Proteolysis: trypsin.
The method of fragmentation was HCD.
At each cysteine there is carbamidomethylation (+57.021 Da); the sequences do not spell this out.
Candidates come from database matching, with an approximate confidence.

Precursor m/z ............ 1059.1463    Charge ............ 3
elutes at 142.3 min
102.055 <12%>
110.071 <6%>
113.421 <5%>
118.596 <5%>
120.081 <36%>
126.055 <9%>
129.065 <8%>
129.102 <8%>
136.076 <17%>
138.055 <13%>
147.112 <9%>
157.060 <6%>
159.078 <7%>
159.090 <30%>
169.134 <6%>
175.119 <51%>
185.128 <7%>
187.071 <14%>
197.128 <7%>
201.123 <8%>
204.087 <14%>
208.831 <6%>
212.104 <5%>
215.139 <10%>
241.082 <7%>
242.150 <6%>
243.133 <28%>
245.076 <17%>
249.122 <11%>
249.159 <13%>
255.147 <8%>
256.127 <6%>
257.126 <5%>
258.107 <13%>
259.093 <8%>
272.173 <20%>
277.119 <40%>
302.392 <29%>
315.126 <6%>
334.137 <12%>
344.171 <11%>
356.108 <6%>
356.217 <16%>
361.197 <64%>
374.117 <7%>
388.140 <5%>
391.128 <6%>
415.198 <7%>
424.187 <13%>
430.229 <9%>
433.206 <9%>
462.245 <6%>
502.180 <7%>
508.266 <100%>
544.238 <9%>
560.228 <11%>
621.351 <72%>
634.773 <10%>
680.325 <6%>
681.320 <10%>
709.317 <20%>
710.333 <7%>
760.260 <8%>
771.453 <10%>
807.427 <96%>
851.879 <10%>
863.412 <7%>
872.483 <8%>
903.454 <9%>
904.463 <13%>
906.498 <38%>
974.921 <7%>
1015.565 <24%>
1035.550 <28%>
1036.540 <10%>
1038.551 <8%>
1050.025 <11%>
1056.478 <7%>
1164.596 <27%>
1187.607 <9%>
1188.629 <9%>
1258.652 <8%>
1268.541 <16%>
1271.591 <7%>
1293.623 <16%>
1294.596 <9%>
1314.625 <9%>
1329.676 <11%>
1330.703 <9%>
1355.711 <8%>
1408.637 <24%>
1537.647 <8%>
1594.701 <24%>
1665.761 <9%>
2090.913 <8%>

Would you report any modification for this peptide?
The answer is no.

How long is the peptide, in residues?
27 residues long.

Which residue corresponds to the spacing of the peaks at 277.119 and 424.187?
The interval measures 147.068 and matches phenylalanine (F), residue mass 147.068.

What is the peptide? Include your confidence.
FEFEGVSTGENALEAGEDEEEVWLFWR
Assignment confidence: very strong, 99%

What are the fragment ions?
102.055 → imm(E)
120.081 → imm(F)
129.065 → int AG
159.078 → int TG
159.090 → imm(W)
175.119 → y1
185.128 → int AL
187.071 → int EG
215.139 → int LE-CO
241.082 → int EE-H2O
243.133 → int LE
245.076 → int ED
249.122 → a2
258.107 → int EAG
259.093 → int EE
277.119 → b2
315.126 → int ENA
334.137 → int FEG
344.171 → y2-NH3
356.108 → int EDE-H2O
361.197 → y2
374.117 → int EDE
388.140 → int EEE
415.198 → int EVW
424.187 → b3
433.206 → int FEGV
508.266 → y3
544.238 → int EEVW
621.351 → y4
681.320 → a6
709.317 → b6
807.427 → y5
906.498 → y6
1035.550 → y7
1036.540 → y7 isotope
1164.596 → y8
1268.541 → b12
1293.623 → y9
1408.637 → y10
1594.701 → y12
1665.761 → y13

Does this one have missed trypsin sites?
None.

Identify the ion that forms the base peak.
m/z 508.266 is y3: the last 3 residues (FWR), charge 1+.

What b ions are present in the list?
b2, b3, b6 and b12.